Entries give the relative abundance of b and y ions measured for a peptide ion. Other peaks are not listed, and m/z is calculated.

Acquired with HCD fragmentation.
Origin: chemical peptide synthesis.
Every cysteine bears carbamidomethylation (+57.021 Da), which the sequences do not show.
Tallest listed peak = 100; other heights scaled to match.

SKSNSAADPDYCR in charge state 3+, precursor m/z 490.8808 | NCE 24
175.12, 1 "y1"
216.13, 4 "b2"
252.62, 1 "b5++"
288.14, 5 "b6++"
323.66, 3 "b7++"
335.15, 3 "y2"
355.65, 100 "y5++"
381.17, 9 "b8++"
413.16, 14 "y6++"
417.21, 2 "b4"
487.21, 1 "b10++"
498.21, 15 "y3"
504.24, 8 "b5"
575.28, 13 "b6"
613.24, 16 "y4"
646.32, 10 "b7"
710.29, 60 "y5"
761.34, 35 "b8"
825.32, 9 "y6"
896.36, 6 "y7"

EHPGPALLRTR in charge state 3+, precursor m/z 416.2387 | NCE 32
175.12, 4 "y1"
267.11, 17 "b2"
276.17, 2 "y2"
413.77, 13 "y7++"
442.28, 16 "y8++"
490.80, 100 "y9++"
545.35, 1 "y4"
658.44, 1 "y5"
826.53, 1 "y7"
883.55, 3 "y8"

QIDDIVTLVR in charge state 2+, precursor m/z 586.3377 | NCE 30
175.12, 13 "y1"
242.15, 10 "b2"
274.19, 10 "y2"
357.18, 2 "b3"
387.27, 11 "y3"
472.20, 4 "b4"
488.32, 63 "y4"
585.29, 2 "b5"
587.39, 100 "y5"
700.47, 30 "y6"
815.50, 23 "y7"
930.53, 100 "y8"
1043.61, 7 "y9"

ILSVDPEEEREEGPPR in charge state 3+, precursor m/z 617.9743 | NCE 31
227.18, 10 "b2"
314.21, 2 "b3"
420.72, 2 "y7++"
426.25, 5 "y4"
485.24, 3 "y8++"
549.76, 2 "y9++"
555.29, 1 "y5"
662.81, 100 "y11++"
720.32, 13 "y12++"
769.86, 9 "y13++"
813.37, 86 "y14++"
869.92, 16 "y15++"

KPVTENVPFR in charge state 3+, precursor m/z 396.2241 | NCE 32
175.12, 40 "y1"
210.12, 17 "y3++"
226.15, 5 "b2"
322.19, 19 "y2"
325.22, 7 "b3"
419.24, 100 "y3"
426.27, 6 "b4"
518.31, 2 "y4"
555.31, 15 "b5"
632.35, 3 "y5"
669.36, 30 "b6"
768.43, 3 "b7"

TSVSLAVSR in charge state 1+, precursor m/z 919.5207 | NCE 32
175.12, 100 "y1"
262.15, 23 "y2"
375.19, 31 "b4"
432.26, 14 "y4"
488.27, 18 "b5"
545.34, 19 "y5"
559.31, 59 "b6"
658.38, 17 "b7"
818.47, 28 "y8"

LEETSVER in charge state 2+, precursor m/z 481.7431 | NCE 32
175.12, 13 "y1"
243.13, 43 "b2"
296.16, 2 "y5++"
304.16, 10 "y2"
372.18, 4 "b3"
403.23, 8 "y3"
490.26, 22 "y4"
591.31, 40 "y5"
720.35, 100 "y6"
849.39, 34 "y7"

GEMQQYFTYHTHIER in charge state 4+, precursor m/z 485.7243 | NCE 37
175.12, 42 "y1"
187.07, 40 "b2"
277.66, 6 "y4++"
304.16, 11 "y2"
318.11, 7 "b3"
396.71, 46 "y6++"
417.25, 26 "y3"
446.17, 7 "b4"
478.24, 19 "y7++"
528.76, 33 "y8++"
554.30, 65 "y4"
602.30, 24 "y9++"
655.35, 100 "y5"
683.83, 11 "y10++"
792.41, 58 "y6"
955.47, 25 "y7"
1056.52, 18 "y8"
1203.59, 9 "y9"

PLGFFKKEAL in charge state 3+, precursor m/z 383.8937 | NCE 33
132.10, 100 "y1"
203.14, 27 "y2"
211.14, 49 "b2"
268.17, 75 "b3"
294.69, 6 "y5++"
368.22, 33 "y6++"
409.75, 3 "b7++"
415.23, 26 "b4"
441.76, 23 "y7++"
460.28, 71 "y4"
470.27, 68 "y8++"
509.79, 6 "b9++"
526.81, 26 "y9++"
562.30, 3 "b5"
588.37, 61 "y5"
735.44, 37 "y6"
882.51, 9 "y7"
939.53, 19 "y8"

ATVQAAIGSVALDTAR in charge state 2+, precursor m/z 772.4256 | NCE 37
173.09, 12 "b2"
175.12, 19 "y1"
246.16, 5 "y2"
272.16, 3 "b3"
347.20, 55 "y3"
400.22, 8 "b4"
462.23, 9 "y4"
471.26, 10 "b5"
542.29, 4 "b6"
575.31, 6 "y5"
646.35, 18 "y6"
745.42, 9 "y7"
832.45, 18 "y8"
889.47, 100 "y9"
1002.56, 51 "y10"
1073.59, 50 "y11"
1144.63, 41 "y12"
1272.69, 10 "y13"
1371.76, 1 "y14"

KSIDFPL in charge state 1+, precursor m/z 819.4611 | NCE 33
216.13, 7 "b2"
229.15, 57 "y2"
329.22, 25 "b3"
376.22, 14 "y3"
444.25, 45 "b4"
591.31, 100 "b5"
688.37, 6 "b6"

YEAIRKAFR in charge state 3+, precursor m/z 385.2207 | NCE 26
175.12, 2 "y1"
293.11, 8 "b2"
339.21, 2 "y5++"
393.22, 1 "y3"
395.76, 6 "y6++"
431.27, 100 "y7++"
495.80, 92 "y8++"
521.32, 1 "y4"